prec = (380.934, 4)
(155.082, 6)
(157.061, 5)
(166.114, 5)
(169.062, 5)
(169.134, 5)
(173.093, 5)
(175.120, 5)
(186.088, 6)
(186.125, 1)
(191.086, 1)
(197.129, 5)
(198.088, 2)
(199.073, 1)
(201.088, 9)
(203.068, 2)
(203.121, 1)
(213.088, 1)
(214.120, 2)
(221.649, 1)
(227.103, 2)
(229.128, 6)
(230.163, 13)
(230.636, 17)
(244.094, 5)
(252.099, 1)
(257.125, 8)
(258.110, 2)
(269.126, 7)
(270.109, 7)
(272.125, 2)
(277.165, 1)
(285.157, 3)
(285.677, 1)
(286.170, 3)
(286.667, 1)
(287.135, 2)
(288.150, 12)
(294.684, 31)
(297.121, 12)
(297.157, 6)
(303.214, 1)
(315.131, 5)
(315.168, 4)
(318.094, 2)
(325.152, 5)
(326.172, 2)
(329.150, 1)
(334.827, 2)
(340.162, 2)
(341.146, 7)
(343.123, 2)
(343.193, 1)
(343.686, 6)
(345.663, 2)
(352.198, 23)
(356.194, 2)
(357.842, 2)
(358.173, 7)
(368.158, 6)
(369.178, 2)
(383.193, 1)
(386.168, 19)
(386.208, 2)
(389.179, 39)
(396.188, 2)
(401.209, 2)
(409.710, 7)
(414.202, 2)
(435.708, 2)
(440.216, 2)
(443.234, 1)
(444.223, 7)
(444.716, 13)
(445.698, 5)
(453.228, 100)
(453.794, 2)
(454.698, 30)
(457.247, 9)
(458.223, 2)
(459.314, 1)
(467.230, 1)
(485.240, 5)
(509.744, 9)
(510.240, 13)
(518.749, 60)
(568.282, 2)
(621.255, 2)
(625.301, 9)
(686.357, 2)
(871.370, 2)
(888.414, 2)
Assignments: AE-CO internal at 173.093 | AE internal at 201.088 | SD internal at 203.068 | GGV internal at 214.120 | y3-NH3 2+ at 221.649 | y3 2+ at 230.163 | EGG internal at 244.094 | AEG internal at 258.110 | b3 at 272.125 | y4-H2O 2+ at 285.677 | y4-NH3 2+ at 286.170 | y4 2+ at 294.684 | y2 at 303.214 | AEGG internal at 315.131 | SDD internal at 318.094 | b4 at 329.150 | y5-H2O 2+ at 343.193 | y5-NH3 2+ at 343.686 | y5 2+ at 352.198 | a5 at 358.173 | b5-H2O at 368.158 | b5 at 386.168 | y6 2+ at 409.710 | y7-H2O 2+ at 444.223 | y7-NH3 2+ at 444.716 | y7 2+ at 453.228 | y3 at 459.314 | b6-H2O at 467.230 | b6 at 485.240 | y8-H2O 2+ at 509.744 | y8-NH3 2+ at 510.240 | y8 2+ at 518.749 | y9 2+ at 568.282 | y11 2+ at 625.301 | y5-NH3 at 686.357 | y7-NH3 at 888.414
Top hit: AAEGGVMSDDERRK (firm)
PTMs: none
Elemental formula: C59H101N21O24S
Protein: Cytoplasmic protein (SPO3566, Q5LMJ7)
Residues: 175-188

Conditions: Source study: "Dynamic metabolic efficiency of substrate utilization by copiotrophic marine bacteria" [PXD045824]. Species in the dataset: Alteromonas macleodii and Ruegeria pomeroyi DSS-3. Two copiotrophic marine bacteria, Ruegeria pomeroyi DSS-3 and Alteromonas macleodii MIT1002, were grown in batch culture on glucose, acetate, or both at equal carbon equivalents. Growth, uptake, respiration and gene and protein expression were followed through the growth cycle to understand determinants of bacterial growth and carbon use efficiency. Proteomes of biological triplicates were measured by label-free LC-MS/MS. Recorded for this sample: strain: DSS-3; material: cells; medium: acetate. Protease: trypsin. Mass spectrometer used: Orbitrap Fusion.